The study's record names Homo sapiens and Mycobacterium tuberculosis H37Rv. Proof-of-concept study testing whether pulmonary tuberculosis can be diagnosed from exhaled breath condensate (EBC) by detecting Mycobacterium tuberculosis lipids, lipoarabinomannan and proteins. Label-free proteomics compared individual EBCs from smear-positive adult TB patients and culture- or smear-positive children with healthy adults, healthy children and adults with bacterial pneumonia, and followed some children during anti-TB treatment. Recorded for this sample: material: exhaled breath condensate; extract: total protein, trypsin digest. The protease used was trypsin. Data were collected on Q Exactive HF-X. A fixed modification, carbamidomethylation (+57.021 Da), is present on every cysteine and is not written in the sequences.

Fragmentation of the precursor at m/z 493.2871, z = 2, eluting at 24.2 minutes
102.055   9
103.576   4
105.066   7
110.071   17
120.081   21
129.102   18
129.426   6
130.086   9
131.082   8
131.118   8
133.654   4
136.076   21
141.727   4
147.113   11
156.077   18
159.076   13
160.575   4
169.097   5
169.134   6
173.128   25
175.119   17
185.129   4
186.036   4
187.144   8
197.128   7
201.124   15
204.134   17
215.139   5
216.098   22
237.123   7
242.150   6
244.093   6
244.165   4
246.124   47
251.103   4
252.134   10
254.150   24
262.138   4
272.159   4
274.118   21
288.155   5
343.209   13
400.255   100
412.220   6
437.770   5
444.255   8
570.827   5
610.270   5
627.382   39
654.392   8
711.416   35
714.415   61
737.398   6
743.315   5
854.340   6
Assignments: 147.113 [y1], 204.134 [y2], 400.255 [y4], 627.382 [y7], 714.415 [y8], 159.076 [b2], 272.159 [b3], 129.102 [y1-18], 130.086 [y1-17], 254.150 [b3-18], 131.082 [a2], 244.165 [a3], 216.098 [int SGA], 288.155 [int SIS]
Suggested sequence: ASISGAVPVGK, 99%
Mods: none
Mass error: -0.8 ppm
Explained intensity: 44%
Bond coverage: 6 of 10
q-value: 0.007
Source protein: Ribonuclease J (rnj, P9WGZ9)
Protein positions: 436-446
Organism: Mycobacterium tuberculosis
Neutral mass: 984.560 Da